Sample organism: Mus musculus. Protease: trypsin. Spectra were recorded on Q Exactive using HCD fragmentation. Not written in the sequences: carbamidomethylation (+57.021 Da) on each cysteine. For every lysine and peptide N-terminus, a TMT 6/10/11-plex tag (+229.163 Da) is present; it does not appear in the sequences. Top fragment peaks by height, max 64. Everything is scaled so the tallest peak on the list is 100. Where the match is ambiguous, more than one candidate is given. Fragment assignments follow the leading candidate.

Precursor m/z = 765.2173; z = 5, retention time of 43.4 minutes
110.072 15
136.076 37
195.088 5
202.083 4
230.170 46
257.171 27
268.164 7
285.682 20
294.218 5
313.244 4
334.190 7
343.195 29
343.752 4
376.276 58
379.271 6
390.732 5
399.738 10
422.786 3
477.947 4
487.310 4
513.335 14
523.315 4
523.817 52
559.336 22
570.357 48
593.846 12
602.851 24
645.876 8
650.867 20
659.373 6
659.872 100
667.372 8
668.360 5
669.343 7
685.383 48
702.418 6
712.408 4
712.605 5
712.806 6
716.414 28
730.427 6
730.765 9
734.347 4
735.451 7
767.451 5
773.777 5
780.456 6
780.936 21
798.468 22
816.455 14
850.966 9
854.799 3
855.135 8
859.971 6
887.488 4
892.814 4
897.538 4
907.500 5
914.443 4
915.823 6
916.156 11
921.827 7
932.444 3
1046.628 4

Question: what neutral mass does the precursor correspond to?
Computed: 3821.050 Da. Method: (m/z − 1.00728) × 5.

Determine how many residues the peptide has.
The peptide has 27 residues.

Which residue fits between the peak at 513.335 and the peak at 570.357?
A residue mass of 57.021, that of glycine (G), matches the observed gap of 57.022.

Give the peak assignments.
376.276 y_1 +K, 513.335 y_2 +H, 257.171 y_2++, 570.357 y_3 +G, 285.682 y_3++, 294.218 b_1++ +K, 343.752 b_2++ +V, 379.271 b_3++ +A, 422.786 b_4++ +S, 1046.628 b_6 +SD, 523.817 b_6++, 559.336 b_7++ +A, 602.851 b_8++ +S, 659.872 b_9++ +N, 716.414 b_10++ +I, 780.936 b_11++ +E, 816.455 b_12++ +A, 859.971 b_13++ +S, 730.427 b_15+++ +IK, 854.799 b_18+++ +EED, 892.814 b_19+++ +N, 921.827 b_20+++ +S, 667.372 y_4-NH3, 334.190 y_4-NH3++, 780.456 y_5-NH3, 390.732 y_5-NH3++, 593.846 b_8-H2O++, 650.867 b_9-H2O++, 850.966 b_13-H2O++, 907.500 b_14-H2O++, 195.088 internal GH, 202.083 internal SN, 487.310 internal KE, 110.072 immonium H, 136.076 immonium Y, 230.170 cleaved tag, 730.765 b_15+++ isotope, 855.135 b_18+++ isotope

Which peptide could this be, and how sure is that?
{"KVASSDASNIEASIKEEDNSYVINGHK": "90%"}

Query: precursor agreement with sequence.
The m/z calculates to 765.2196, so the error is -3.1 ppm.

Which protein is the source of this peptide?
Acyl-Coenzyme A dehydrogenase family, member 12 (Acad12, D3Z7X0), residues 289 to 315.

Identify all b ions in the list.
b1, b2, b3, b4, b6, b7, b8, b9, b10, b11, b12, b13, b15, b18, b19 and b20.